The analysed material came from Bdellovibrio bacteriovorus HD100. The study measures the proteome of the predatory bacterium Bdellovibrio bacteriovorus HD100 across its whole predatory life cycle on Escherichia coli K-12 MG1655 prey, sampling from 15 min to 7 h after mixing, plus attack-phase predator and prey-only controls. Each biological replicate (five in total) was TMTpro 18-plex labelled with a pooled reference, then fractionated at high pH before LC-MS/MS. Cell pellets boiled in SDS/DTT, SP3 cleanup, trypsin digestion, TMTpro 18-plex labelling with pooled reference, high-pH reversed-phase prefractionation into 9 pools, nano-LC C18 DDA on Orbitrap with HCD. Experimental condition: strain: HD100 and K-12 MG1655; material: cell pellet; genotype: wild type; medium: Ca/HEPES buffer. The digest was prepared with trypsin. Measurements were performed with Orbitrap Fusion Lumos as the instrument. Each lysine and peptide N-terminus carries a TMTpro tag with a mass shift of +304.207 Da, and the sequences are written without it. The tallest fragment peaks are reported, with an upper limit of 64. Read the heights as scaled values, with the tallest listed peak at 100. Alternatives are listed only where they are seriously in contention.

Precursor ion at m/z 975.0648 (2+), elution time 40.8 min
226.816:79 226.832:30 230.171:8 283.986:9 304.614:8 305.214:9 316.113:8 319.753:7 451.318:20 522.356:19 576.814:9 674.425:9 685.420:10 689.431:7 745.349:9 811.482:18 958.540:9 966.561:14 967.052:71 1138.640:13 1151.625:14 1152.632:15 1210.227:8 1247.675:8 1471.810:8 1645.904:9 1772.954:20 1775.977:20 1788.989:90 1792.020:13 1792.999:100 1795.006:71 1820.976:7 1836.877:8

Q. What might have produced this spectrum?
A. RVNHPNELYAK [99%]

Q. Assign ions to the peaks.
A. 305.214 = cleaved tag, 451.318 = y1, 522.356 = y2, 674.425 = b3, 685.420 = y3, 811.482 = b4, 1138.640 = y7, 1151.625 = b7, 1152.632 = b7 M+1, 1247.675 = b8-NH3

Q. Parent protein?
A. Small ribosomal subunit protein bS1 (rpsA, Q6MP05), residues 434 to 444.